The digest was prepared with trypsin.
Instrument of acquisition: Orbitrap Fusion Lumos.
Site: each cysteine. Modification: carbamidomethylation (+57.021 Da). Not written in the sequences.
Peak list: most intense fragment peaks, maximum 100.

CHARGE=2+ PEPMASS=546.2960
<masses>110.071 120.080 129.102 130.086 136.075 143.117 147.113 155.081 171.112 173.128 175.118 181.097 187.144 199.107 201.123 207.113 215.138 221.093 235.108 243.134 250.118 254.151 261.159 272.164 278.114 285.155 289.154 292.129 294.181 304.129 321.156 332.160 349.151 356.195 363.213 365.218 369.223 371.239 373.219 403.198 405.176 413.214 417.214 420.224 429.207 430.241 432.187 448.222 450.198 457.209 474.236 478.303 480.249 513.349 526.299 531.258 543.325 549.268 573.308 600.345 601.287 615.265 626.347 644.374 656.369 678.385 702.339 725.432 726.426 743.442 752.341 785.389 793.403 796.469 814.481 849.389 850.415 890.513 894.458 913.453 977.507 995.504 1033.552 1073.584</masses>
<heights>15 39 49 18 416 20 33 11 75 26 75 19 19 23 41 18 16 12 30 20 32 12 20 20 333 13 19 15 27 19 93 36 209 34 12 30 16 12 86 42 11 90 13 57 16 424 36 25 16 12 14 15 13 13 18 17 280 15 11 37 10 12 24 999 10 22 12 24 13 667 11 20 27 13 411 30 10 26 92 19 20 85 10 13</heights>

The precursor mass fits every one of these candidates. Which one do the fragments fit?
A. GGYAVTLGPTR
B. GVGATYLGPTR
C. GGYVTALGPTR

Choice A, GGYAVTLGPTR.

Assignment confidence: very high, 99%
What each peak is: 644.374 (y6); 743.442 (y7); 430.241 (y4); 136.075 (imm(Y)); 814.481 (y8); 278.114 (b3); 543.325 (y5); 349.151 (b4); 321.156 (a4); 413.214 (y4-NH3); 373.219 (y3); 171.112 (int. AV); 175.118 (y1); 420.224 (a5); 201.123 (int. VT); 356.195 (y3-NH3); 250.118 (a3); 235.108 (int. YA); 173.128 (int. VT-CO); 448.222 (b5); 725.432 (y7-H2O); 199.107 (int. PT); 143.117 (int. AV-CO); 272.164 (y5++); 187.144 (int. TL-CO); 181.097 (int. PT-H2O); 526.299 (y5-NH3); 207.113 (int. YA-CO); 531.258 (b6-H2O); 215.138 (int. TL); 549.268 (b6); 292.129 (int. GYA); 796.469 (y8-H2O); 221.093 (int. GY); 155.081 (int. GP)